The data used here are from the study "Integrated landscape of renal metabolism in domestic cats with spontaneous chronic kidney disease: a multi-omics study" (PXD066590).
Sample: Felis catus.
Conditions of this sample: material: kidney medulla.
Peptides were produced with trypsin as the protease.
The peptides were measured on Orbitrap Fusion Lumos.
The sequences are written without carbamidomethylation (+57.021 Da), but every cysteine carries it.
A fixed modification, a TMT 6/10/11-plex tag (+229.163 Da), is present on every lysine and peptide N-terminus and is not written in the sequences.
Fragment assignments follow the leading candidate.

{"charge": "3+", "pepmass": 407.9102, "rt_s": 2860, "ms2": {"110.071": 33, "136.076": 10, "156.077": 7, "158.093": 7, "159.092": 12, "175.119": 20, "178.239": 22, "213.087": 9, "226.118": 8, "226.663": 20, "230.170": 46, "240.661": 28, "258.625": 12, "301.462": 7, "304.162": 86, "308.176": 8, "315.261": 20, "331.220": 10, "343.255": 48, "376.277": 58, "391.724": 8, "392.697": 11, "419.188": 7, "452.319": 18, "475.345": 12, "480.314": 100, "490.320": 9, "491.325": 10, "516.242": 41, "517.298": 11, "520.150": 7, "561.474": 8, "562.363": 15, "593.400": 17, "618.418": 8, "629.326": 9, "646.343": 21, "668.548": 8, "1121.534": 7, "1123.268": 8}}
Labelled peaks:
- y1, 175.119
- y2, 304.162
- y3, 419.188
- y4, 516.242
- y4(2+), 258.625
- y5, 629.326
- b1, 343.255
- b2, 480.314
- b2(2+), 240.661
- b3, 593.400
- y1-NH3, 158.093
- a1, 315.261
- a2, 452.319
- PD internal, 213.087
- immonium H, 110.071
- cleaved tag, 230.170
Hits: {"LHLLPDER": 0.99}
Molecular formula: C52[13C]4H93N14[15N]O15; Monoisotopic mass: 1220.7080 Da; Error: +0.6 ppm; Share of listed intensity explained: 62%; Cleavages seen: 7 of 7; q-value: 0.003; Organism: Felis catus